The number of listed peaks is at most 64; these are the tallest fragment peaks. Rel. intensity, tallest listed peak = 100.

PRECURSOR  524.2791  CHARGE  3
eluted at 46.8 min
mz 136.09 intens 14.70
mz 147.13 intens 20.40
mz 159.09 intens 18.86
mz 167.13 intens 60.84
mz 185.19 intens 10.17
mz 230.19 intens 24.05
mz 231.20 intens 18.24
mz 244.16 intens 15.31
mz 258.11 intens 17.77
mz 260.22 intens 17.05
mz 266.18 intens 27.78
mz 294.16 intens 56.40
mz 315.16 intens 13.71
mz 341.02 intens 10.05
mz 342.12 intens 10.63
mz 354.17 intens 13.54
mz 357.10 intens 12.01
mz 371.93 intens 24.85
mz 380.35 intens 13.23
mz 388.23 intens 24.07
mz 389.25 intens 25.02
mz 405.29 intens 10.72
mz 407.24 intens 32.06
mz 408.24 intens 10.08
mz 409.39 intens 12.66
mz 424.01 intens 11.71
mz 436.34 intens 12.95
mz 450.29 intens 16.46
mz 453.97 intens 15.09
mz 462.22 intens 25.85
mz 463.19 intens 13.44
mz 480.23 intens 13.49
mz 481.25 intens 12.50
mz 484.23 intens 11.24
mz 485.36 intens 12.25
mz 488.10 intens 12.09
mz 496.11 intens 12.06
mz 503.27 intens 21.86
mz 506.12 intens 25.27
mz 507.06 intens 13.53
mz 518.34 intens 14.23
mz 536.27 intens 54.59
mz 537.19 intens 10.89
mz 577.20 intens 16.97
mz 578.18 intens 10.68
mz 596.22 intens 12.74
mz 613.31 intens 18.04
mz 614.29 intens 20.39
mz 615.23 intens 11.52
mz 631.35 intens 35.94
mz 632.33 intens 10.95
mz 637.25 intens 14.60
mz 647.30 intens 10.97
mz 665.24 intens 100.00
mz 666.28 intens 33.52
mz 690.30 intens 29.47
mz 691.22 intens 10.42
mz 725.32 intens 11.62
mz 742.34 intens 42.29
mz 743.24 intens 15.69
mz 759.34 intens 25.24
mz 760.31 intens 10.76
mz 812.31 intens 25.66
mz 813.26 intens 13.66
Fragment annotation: {"147.13": "y1 +K", "260.22": "y2 +L", "388.23": "y3 +K", "503.27": "y4 +D", "631.35": "y5 +Q", "759.34": "y6 +Q", "380.35": "y6^2", "453.97": "y7^2 +F", "294.16": "b2 +H[Carbamidomethyl]V", "407.24": "b3 +L", "536.27": "b4 +E", "665.24": "b5 +E", "812.31": "b6 +F", "613.31": "y5-H2O", "614.29": "y5-NH3", "167.13": "a1", "637.25": "a5", "647.30": "b5-H2O or b10-H2O^2", "408.24": "b3 isotope", "537.19": "b4 isotope", "632.33": "y5 isotope", "666.28": "b5 isotope", "760.31": "y6 isotope", "813.26": "b6 isotope"}
Putative peptide: H[Carbamidomethyl]VLEEFQQDKLK, 45%; else [Carbamidomethyl]-HVLEEFQQDKLK, 25%
Precursor neutral mass: 1569.815 Da

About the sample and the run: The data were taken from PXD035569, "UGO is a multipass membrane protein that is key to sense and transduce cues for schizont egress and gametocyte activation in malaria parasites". Sample from Plasmodium berghei ANKA. The sample: strain: ANKA; material: purified gametocytes; extract: co-immunoprecipitation, on-bead trypsin digest. For digestion, trypsin was used. MS used: Orbitrap Fusion Lumos. The fragment scans are low resolution (about ±0.5 m/z).